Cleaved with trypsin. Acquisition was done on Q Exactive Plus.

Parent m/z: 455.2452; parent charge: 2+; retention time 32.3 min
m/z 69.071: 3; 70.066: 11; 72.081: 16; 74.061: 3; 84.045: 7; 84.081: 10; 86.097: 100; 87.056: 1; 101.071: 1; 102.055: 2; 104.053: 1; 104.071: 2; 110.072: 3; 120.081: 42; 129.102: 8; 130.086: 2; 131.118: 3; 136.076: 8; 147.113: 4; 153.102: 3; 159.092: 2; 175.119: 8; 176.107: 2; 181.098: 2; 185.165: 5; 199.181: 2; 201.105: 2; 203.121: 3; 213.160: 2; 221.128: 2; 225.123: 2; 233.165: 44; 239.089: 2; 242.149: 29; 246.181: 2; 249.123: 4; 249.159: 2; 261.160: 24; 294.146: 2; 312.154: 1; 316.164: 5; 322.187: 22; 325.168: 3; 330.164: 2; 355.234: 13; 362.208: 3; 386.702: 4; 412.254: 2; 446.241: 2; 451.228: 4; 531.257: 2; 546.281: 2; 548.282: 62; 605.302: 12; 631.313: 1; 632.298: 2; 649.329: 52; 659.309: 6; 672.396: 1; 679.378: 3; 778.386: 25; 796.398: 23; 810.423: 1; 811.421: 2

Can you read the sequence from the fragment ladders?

At charge 2+, a precursor m/z of 455.2452 gives a neutral mass of 908.476 Da.

y ladder, starting at 19.018 for water plus a proton, read from the C-terminus:
y1 175.119: +156.101 = R
y2 322.187: +147.068 = F
y3 451.228: +129.041 = E
y4 548.282: +97.054 = P
y5 649.329: +101.047 = T
y6 796.398: +147.069 = F
The gap from the last y ion to the whole peptide (MH+) is 113.09, which corresponds to L/I

b series | from N-terminus | start H+ (1.007):
b2 261.160: +260.153 = maybe F + L/I; order not shown
b3 362.208: +101.048 = T

The sequence assigned to this spectrum is IFTPEFR, and its computed mass is 908.476 Da. Telling L from I takes more than these masses.

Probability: 0.99
Fragment annotation: 175.119: y1+; 322.187: y2+; 451.228: y3+; 548.282: y4+; 649.329: y5+; 325.168: y5++; 796.398: y6+; 261.160: b2+; 362.208: b3+; 531.257: y4-NH3+; 631.313: y5-H2O+; 632.298: y5-NH3+; 316.164: y5-H2O++; 778.386: y6-H2O+; 233.165: a2+; 446.241: precursor-H2O++; 221.128: int(FT-CO); 249.123: int(FT); 70.066: imm P; 74.061: imm T; 84.045: imm E-H2O; 86.097: imm L/I; 102.055: imm E; 120.081: imm F